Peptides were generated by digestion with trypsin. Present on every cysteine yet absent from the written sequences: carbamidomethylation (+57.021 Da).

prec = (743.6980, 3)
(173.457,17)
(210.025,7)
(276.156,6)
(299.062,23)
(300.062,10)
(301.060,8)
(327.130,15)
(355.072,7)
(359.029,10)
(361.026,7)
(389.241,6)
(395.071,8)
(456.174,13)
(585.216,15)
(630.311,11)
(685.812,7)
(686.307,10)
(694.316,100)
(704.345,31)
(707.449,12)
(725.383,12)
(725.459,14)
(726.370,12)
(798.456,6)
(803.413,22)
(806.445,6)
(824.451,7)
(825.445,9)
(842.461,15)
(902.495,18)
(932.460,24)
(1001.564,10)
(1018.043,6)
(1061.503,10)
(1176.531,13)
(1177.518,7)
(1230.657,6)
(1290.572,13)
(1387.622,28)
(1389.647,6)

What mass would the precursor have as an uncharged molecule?
Mass (neutral) 2228.072 Da, computed as (m/z − 1.00728) × 3.

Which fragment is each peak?
276.156 y2, 327.130 int(PND), 389.241 y3, 456.174 int(PNDE), 585.216 int(PNDEE), 630.311 b6, 694.316 y12^2, 704.345 y6, 725.383 b7-H2O, 726.370 b7-NH3, 803.413 y7, 824.451 b8-H2O, 825.445 b8-NH3, 842.461 b8, 932.460 y8, 1061.503 y9, 1176.531 y10, 1290.572 y11, 1387.622 y12

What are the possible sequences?
LATTENLVPNDEEVDAEIEK
Reliability: almost certain